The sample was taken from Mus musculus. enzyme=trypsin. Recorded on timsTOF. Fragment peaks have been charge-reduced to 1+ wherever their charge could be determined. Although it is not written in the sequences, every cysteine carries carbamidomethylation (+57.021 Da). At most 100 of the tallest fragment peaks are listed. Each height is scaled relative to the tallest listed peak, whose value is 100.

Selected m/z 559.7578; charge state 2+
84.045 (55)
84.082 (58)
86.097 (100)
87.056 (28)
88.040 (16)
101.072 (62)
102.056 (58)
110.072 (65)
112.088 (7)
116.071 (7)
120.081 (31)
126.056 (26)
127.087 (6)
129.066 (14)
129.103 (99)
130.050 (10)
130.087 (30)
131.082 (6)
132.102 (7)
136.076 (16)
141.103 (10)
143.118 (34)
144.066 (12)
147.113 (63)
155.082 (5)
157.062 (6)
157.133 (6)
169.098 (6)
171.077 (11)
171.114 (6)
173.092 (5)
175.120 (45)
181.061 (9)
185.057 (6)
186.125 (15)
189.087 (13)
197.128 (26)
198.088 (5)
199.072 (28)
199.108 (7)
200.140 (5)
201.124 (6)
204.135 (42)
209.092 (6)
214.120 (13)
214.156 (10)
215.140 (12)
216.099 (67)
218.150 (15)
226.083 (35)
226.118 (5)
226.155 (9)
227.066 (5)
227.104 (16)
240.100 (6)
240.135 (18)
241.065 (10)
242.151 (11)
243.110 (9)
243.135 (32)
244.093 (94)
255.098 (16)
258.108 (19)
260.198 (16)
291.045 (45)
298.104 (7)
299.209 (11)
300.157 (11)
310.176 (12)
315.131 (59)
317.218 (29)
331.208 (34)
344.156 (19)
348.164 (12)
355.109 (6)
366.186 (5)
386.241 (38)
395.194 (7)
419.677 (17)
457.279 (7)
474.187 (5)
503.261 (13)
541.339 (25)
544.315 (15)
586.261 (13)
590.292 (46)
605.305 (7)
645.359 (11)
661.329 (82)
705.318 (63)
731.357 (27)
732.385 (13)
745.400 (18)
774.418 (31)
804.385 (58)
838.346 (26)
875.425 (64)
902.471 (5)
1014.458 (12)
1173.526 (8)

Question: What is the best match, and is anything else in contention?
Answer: NEAVDSGDVGR
Confidence: firm

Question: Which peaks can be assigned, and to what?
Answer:
Imm-E-18	84.045
a1	87.056
Imm-D	88.040
Imm-E	102.056
Imm-R-17	112.088
y1	175.120
a2	216.099
b2-18	226.083
b2-17	227.066
b2	244.093
b3-17	298.104
internal EAV	300.157
b3	315.131
y3	331.208
y7-18^2	344.156
y5	503.261
y6	590.292
y7	705.318
y8	804.385
y9	875.425

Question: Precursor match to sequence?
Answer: The mass error is +1.0 ppm, as the calculated m/z is 559.7573.

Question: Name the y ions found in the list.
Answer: y1, y3, y5, y6, y7, y8 and y9.